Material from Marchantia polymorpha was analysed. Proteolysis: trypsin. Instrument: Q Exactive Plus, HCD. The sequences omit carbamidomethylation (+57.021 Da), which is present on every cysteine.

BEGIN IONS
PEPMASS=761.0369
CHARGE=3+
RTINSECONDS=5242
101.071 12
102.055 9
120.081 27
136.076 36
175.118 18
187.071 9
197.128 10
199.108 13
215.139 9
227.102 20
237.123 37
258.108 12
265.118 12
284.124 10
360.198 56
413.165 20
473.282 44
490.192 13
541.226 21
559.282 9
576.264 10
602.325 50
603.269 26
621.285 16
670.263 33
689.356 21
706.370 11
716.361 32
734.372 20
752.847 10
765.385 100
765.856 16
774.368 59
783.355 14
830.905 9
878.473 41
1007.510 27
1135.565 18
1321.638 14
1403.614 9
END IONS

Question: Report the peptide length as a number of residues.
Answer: 20 residues long.

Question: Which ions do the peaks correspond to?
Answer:
175.12  y1
360.20  y3
473.28  y4
602.33  y5
765.39  y6
878.47  y7
1007.51  y8
1135.57  y9
1321.64  y11
774.37  y13 2+
830.91  y14 2+
265.12  b2
621.29  b6
734.37  b7
1403.61  b13
559.28  y9-H2O 2+
765.86  y13-NH3 2+
490.19  b5-H2O
603.27  b6-H2O
716.36  b7-H2O
237.12  a2
706.37  a7
187.07  int GE
199.11  int PE-CO
227.10  int PE
258.11  int EQ
284.12  int PEG
413.17  int PEGE
541.23  int PEGEQ
670.26  int PEGEQE
101.07  Imm-Q
102.06  Imm-E
136.08  Imm-Y

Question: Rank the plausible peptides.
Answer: TYGGELLPEGEQELYELGQR (prob. 99%)

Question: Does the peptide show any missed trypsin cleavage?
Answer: Missed sites: 0.

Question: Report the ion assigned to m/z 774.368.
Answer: The annotation at m/z 774.368 is y13 2+, which stands for the last 13 residues (PEGEQELYELGQR), charge 2+.

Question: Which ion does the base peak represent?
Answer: m/z 765.385 is assigned as y6, that is, the last 6 residues (YELGQR), charge 1+.